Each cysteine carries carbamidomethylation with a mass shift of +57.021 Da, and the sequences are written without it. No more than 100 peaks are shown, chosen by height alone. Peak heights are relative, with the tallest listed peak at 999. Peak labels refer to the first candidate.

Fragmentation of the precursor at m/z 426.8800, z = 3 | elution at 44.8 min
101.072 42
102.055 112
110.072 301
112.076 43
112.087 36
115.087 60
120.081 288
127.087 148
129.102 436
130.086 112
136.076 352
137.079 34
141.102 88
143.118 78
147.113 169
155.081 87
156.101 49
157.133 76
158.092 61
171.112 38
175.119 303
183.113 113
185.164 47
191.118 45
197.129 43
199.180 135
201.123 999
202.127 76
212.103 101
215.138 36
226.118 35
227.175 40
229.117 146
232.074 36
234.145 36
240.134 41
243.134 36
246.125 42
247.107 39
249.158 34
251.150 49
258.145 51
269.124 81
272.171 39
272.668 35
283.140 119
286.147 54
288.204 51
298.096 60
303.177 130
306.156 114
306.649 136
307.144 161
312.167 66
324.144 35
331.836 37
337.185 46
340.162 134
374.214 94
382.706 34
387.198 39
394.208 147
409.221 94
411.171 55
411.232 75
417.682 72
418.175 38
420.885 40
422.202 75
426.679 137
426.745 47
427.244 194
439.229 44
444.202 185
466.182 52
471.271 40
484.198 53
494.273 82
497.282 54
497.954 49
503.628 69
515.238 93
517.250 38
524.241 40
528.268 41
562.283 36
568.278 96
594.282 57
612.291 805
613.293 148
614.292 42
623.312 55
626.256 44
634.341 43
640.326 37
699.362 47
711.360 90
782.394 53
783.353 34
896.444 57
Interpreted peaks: 147.113 is y1 +K; 307.144 is y2 +C; 444.202 is y3 +H; 515.238 is y4 +A; 612.291 is y5 +P; 306.649 is y5^2; 711.360 is y6 +V; 782.394 is y7 +A; 896.444 is y8 +N; 331.836 is y9^3 +P; 229.117 is b2 +DL; 568.278 is b6; 129.102 is y1-H2O; 130.086 is y1-NH3; 517.250 is y10-NH3^2; 201.123 is a2; 258.145 is a3; 269.124 is int GPN; 283.140 is int PNA; 306.156 is int PAH; 340.162 is int GPNA; 110.072 is H immonium; 202.127 is a2+i; 613.293 is y5+i; 614.292 is y5+2i
ID: DLGPNAVPAHCK
How sure: confident, 99%
PTMs: only the fixed ones | Precursor mass error: -0.4 ppm | Matched intensity: 47% | Backbone bonds with an ion: 10 of 11 | Taxon: Mus musculus | Neutral mass: 1277.618 Da | Stretches of unproven order: D1-L2

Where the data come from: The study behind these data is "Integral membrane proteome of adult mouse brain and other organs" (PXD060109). The sample originates from Mus musculus. Digestion protease: trypsin.